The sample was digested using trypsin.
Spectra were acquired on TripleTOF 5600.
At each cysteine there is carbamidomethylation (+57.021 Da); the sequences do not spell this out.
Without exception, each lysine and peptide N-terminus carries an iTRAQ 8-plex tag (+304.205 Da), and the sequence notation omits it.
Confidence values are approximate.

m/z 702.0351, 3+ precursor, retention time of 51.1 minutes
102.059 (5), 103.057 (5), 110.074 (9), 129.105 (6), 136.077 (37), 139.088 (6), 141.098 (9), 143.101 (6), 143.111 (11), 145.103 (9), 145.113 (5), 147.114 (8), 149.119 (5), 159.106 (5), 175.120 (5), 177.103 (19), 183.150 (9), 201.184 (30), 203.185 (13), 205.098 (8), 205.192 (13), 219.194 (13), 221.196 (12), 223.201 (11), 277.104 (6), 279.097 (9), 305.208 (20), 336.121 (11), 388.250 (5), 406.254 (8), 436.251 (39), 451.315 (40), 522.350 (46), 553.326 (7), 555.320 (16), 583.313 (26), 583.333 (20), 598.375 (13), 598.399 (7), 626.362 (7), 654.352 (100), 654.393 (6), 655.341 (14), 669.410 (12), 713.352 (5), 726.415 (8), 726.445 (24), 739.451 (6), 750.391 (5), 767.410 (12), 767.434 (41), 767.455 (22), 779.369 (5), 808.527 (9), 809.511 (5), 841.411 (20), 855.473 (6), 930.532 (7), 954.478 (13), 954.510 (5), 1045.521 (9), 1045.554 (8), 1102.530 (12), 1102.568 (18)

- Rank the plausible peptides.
  MFAIYDGFEGFAK [secure]

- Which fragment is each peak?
  imm Y (136.08), int(YD) (279.10), tag ion (305.21), b1+ (436.25), y1+ (451.32), y2+ (522.35), a2+ (555.32), b2+ (583.31), a3+ (626.36), b3+ (654.35), y3+ (669.41), y4+ (726.45), b4+ (767.43), y5+ (855.47), b6+ (1045.52), b7+ (1102.57)

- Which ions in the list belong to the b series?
  b1, b2, b3, b4, b6 and b7.

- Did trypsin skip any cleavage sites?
  Missed cleavages: none.

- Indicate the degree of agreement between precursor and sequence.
  Calc. m/z 702.0393, error -6.0 ppm.